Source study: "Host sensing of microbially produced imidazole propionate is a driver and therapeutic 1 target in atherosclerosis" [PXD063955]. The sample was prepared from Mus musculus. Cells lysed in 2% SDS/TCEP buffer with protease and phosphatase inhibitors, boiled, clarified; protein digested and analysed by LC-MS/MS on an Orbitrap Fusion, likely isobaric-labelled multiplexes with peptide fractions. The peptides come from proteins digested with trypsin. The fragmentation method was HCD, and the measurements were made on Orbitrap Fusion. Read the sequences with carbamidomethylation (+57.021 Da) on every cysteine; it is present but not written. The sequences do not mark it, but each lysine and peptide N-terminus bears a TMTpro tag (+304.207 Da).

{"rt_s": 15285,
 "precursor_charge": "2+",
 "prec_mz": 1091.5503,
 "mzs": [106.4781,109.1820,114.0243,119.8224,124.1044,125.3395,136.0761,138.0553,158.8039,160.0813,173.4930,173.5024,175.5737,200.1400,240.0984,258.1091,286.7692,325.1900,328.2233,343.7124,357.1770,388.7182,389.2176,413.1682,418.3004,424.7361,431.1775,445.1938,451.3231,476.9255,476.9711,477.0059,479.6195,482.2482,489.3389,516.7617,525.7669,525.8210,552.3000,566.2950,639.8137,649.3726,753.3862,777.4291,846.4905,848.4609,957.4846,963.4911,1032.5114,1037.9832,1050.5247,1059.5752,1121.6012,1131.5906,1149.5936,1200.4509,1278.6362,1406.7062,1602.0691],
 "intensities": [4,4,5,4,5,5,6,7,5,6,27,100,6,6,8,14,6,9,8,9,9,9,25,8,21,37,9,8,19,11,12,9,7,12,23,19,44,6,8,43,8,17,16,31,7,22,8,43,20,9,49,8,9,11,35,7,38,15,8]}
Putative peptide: LACQADSVEQVDDTILT (confident)
Modifications: only the fixed ones; Calculated monoisotopic mass: 2181.0796 Da; Intensity explained: 39%; Cleavages seen: 10 of 16; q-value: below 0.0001; Organism: Mus musculus; Measured neutral mass: 2181.086 Da; Stretches of unproven order: V11-T17
Identified fragments: 328.2233 = y3-H2O+; 357.1770 = internal-VEQ; 418.3004 = b1+; 431.1775 = internal-DSVE; 445.1938 = internal-DDTI; 489.3389 = b2+; 649.3726 = b3+; 777.4291 = b4+; 848.4609 = b5+; 963.4911 = b6+; 1032.5114 = b7-H2O+; 1050.5247 = b7+; 1121.6012 = a8+; 1131.5906 = b8-H2O+; 1149.5936 = b8+; 1278.6362 = b9+; 1406.7062 = b10+